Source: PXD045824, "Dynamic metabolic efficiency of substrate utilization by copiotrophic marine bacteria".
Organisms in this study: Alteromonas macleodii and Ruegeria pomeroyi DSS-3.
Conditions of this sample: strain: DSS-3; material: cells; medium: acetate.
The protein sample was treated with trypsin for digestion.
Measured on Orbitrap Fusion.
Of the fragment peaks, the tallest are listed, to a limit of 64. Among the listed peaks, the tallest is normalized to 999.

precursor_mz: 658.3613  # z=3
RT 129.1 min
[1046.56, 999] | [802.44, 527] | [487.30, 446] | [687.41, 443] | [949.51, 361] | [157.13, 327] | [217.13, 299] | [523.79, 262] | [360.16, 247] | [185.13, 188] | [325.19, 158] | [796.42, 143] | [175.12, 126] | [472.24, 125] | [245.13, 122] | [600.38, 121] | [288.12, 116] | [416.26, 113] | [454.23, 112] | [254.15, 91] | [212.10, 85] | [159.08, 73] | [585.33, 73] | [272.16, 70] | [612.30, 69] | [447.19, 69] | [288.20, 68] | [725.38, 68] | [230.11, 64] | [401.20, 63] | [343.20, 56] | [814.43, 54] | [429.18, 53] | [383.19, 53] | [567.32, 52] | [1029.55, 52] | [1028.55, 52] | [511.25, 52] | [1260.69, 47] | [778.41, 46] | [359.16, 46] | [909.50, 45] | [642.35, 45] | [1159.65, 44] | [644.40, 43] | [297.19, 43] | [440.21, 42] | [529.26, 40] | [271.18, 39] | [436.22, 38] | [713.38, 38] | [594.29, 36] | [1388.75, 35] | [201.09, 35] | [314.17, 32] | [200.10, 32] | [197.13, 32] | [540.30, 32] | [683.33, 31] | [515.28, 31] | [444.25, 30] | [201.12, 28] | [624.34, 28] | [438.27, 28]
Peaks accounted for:
175.12 y1 +R
288.20 y2 +L
416.26 y3 +Q
487.30 y4 +A
600.38 y5 +L
687.41 y6 +S
802.44 y7 +D
949.51 y8 +F
1046.56 y9 +P
523.79 y9++
1159.65 y10 +L
1260.69 y11 +T
1388.75 y13 +GA
185.13 b2 +AL
272.16 b3 +S
343.20 b4 +A
472.24 b5 +E
585.33 b6 +L
642.35 b7 +G
713.38 b8 +A
814.43 b9 +T
271.18 y2-NH3
1028.55 y9-H2O
254.15 b3-H2O
325.19 b4-H2O
454.23 b5-H2O
567.32 b6-H2O
624.34 b7-H2O
796.42 b9-H2O
909.50 b10-H2O
157.13 a2
444.25 a5
159.08 internal SA
200.10 internal AQ
201.09 internal AE
201.12 internal LS
212.10 internal GAT-H2O
217.13 internal PF-CO
230.11 internal GAT
245.13 internal PF
288.12 internal SAE
314.17 internal AEL
360.16 internal PFD
401.20 internal LSAE
447.19 internal PFDS
1029.55 y9-H2O isotope
Best match: ALSAELGATLPFDSLAQLR, almost certain
Chemical formula: C88H145N23O28
Share of listed intensity explained: 89%
Backbone bonds with an ion: 17 of 18
Taxon: Ruegeria pomeroyi
Precursor neutral mass: 1972.062 Da